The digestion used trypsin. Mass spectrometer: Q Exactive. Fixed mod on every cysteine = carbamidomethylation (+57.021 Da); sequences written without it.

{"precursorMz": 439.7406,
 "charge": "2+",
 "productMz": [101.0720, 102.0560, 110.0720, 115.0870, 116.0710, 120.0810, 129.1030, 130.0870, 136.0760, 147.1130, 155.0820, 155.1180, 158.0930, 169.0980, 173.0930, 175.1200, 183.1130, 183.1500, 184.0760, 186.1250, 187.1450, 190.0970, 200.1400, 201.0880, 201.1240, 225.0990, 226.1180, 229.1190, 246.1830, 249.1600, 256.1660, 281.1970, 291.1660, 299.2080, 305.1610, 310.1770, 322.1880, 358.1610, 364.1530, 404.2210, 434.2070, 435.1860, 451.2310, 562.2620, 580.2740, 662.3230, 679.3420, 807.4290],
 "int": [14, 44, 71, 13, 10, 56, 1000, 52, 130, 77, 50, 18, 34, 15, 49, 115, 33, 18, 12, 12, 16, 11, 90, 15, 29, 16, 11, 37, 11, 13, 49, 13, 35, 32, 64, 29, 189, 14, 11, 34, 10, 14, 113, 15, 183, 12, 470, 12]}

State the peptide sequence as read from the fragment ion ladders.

The neutral mass calculated from the precursor m/z 439.7406 and charge 2+ is 877.467 Da.

The y-ion series, read from the C-terminus, with a start of 19.018 (water plus a proton):
y1 175.1200: +156.1022 = R
y2 322.1880: +147.0680 = F
y3 451.2310: +129.0430 = E
y4 580.2740: +129.0430 = E
y5 679.3420: +99.0680 = V
From the last y ion to the whole peptide (MH+): 199.13 = a gap that fits A + K (order open)

b series, read from the N-terminus, beginning at a proton (1.007):
b2 200.1400: +199.1327 = a gap that fits A + K (order open)
b3 299.2080: +99.0680 = V

Result: <199.1327>VEEFR, incomplete where a mass is shown.

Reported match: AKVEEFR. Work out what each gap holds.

AK accounts for the 199.1327 gap (calc. 199.132).
Peptide mass: 877.466 Da (calculated).

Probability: 99%
Labelled peaks: y_1 = 175.1200, y_2 = 322.1880, y_3 = 451.2310, y_4 = 580.2740, y_5 = 679.3420, y_6^2+ = 404.2210, b_2 = 200.1400, b_3 = 299.2080, y_1-NH3 = 158.0930, y_2-NH3 = 305.1610, y_3-NH3 = 434.2070, y_4-H2O = 562.2620, b_2-NH3 = 183.1130, b_3-H2O = 281.1970, int. VE-CO = 201.1240, int. VE = 229.1190, int. VEE = 358.1610, immonium E = 102.0560, immonium F = 120.0810